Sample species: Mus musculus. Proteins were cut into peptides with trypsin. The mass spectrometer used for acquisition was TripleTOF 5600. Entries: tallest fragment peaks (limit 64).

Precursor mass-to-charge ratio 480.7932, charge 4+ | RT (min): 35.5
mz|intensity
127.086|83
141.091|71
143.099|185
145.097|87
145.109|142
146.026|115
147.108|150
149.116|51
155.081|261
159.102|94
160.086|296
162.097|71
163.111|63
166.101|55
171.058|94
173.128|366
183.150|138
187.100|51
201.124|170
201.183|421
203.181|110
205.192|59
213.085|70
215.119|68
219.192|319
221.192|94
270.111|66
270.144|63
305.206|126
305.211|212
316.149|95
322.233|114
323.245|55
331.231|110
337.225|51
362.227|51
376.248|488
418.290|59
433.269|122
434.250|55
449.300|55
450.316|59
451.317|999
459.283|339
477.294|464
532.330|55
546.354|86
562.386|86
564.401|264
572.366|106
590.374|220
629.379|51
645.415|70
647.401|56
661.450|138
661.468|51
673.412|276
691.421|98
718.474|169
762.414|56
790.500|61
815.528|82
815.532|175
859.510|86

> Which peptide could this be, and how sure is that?
(+304.21)-ATLTVSLDPGPLK(+304.21)
Reliability: 99%

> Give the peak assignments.
127.086 = internal PG-CO, 155.081 = internal PG, 173.128 = internal TV-CO, 201.124 = internal TV, 213.085 = internal DP, 305.211 = cleaved tag, 316.149 = internal SLD, 331.231 = y3(2+), 376.248 = b1, 449.300 = a2, 451.317 = y1, 459.283 = b2-H2O, 477.294 = b2, 562.386 = a3, 564.401 = y2, 572.366 = b3-H2O, 590.374 = b3, 661.450 = y3, 673.412 = b4-H2O, 691.421 = b4, 718.474 = y4, 790.500 = b5, 815.528 = y5, 859.510 = b6-H2O

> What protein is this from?
mRNA turnover protein 4 homolog (Mrto4, Q9D0I8), residues 131 to 143; it is shared, with other genes numbering 1.

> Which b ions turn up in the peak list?
b1, b2, b3, b4 and b5.

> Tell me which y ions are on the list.
y1, y2, y3, y4 and y5.

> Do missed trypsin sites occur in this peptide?
No missed cleavages.